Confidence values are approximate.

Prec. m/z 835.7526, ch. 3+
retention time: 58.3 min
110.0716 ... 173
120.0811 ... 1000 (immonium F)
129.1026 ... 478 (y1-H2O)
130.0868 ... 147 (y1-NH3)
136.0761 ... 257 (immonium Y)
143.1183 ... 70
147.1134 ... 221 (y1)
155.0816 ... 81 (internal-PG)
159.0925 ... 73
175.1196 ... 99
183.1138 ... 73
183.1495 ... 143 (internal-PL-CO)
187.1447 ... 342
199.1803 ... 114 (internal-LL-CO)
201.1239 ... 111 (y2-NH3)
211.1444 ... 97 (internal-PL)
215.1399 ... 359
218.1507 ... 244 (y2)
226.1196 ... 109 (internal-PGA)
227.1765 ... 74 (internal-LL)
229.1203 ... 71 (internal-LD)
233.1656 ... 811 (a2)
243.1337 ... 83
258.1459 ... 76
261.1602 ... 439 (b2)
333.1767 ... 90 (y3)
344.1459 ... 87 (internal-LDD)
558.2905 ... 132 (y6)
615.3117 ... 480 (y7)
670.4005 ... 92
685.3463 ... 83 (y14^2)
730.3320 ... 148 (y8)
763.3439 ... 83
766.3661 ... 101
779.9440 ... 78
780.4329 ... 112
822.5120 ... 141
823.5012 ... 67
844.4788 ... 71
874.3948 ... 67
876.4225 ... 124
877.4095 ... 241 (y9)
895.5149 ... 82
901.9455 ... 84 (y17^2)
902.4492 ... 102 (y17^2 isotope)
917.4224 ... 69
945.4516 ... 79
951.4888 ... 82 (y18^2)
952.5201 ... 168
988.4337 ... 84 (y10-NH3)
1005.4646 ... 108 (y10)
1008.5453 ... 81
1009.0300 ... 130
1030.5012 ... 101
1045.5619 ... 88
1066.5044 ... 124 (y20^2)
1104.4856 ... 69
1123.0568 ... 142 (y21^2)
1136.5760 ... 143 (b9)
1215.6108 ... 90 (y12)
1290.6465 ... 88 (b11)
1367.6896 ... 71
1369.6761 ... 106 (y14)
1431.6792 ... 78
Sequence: FLLDDVYRNPGPLQFDGPGADAK (confidence 99%)
Molecular formula: C114H169N29O35
Calculated monoisotopic mass: 2504.2336 Da
Error: +1.0 ppm
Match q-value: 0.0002
Observed mass: 2504.236 Da

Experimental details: Protein cleavage by trypsin. Fragmentation | HCD.